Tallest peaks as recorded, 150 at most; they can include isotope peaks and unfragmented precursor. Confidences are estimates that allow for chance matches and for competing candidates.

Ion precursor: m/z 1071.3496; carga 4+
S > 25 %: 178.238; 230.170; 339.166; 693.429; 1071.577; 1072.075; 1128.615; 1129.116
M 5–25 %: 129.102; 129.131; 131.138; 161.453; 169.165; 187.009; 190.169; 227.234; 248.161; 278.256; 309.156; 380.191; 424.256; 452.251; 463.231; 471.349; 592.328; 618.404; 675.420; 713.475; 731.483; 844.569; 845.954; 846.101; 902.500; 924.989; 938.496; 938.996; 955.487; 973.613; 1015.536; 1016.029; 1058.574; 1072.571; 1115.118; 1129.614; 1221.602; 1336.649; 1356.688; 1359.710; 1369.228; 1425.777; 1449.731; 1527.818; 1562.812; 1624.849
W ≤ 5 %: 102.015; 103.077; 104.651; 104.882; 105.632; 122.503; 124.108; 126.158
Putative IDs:
1. AK(tmt)LTISPDYAYGATGHPGIIPPNATLVFDVELLK(tmt)LE, weak
Measured neutral mass: 4281.369 Da
Marked peaks:
reporter: 129.131
reporter: 131.138
cleaved tag: 230.170
internal PPN: 309.156
internal PPNA: 380.191
y(3): 618.404
y(4)-H2O: 713.475
y(4): 731.483
y(5): 844.569
b(16) 2+: 938.496
b(16) 2+ M+1: 938.996
y(6): 973.613
b(18) 2+: 1015.536
b(18) 2+ M+1: 1016.029
b(20) 2+: 1128.615
b(20) 2+ M+1: 1129.116
b(20) 2+ M+2: 1129.614

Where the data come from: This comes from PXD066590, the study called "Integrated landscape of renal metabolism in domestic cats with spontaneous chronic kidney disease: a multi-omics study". The sample originates from Felis catus. Experimental condition: material: kidney medulla. Digestion: trypsin. What were the spectra measured on? Orbitrap Fusion Lumos.